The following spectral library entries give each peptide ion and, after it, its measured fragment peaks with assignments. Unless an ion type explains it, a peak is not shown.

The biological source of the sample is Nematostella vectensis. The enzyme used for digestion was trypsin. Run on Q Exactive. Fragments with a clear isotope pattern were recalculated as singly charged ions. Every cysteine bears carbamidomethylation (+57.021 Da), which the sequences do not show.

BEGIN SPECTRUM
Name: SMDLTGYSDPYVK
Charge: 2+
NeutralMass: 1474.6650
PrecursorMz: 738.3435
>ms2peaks
	104.053 | 28 (imm. M)
	129.102 | 80 (y1-H2O)
	130.087 | 28 (y1-NH3)
	136.076 | 100 (imm. Y)
	147.113 | 45 (y1)
	191.085 | 36 (a2)
	219.080 | 29 (b2)
	334.106 | 63 (b3)
	506.297 | 64 (y4)
	928.438 | 61 (y8)
	1029.484 | 41 (y9)
END SPECTRUM
Match probability: 0.90